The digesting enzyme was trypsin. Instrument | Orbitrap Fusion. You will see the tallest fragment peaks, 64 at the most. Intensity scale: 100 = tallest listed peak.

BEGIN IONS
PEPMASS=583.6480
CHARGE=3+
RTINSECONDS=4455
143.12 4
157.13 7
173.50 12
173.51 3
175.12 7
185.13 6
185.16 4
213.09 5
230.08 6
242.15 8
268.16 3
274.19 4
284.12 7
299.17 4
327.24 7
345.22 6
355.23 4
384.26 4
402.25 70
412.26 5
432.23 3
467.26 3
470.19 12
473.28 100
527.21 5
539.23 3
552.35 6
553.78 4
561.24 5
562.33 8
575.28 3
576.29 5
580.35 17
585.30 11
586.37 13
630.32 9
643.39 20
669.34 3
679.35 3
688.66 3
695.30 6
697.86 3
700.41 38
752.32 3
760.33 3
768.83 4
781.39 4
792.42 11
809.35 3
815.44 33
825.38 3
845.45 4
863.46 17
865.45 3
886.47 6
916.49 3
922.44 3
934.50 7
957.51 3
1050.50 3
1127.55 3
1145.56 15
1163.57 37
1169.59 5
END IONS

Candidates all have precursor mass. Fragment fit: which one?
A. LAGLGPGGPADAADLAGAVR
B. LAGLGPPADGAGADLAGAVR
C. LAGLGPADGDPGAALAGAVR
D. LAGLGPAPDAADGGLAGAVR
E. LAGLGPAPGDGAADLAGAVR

Choice D (LAGLGPAPDAADGGLAGAVR).

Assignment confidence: 99%
Annotation: 157.13 = a2 | 175.12 = y1 | 185.13 = b2 | 213.09 = int PD | 230.08 = int DGG | 242.15 = b3 | 268.16 = int LGP | 274.19 = y2 | 284.12 = int APD | 299.17 = int AGLG | 327.24 = a4 | 345.22 = y3 | 355.23 = b4 | 384.26 = a5 | 402.25 = y4 | 412.26 = b5 | 470.19 = int PDAAD | 473.28 = y5 | 527.21 = int PDAADG | 552.35 = a7 | 562.33 = b7-H2O | 576.29 = y13-H2O^2 | 580.35 = b7 | 585.30 = y13^2 | 586.37 = y6 | 643.39 = y7 | 669.34 = y15^2 | 697.86 = y16^2 | 700.41 = y8 | 792.42 = b9 | 815.44 = y9 | 845.45 = b10-H2O | 863.46 = b10 | 886.47 = y10 | 916.49 = b11-H2O | 934.50 = b11 | 957.51 = y11 | 1145.56 = b14-H2O | 1163.57 = b14 | 1169.59 = y13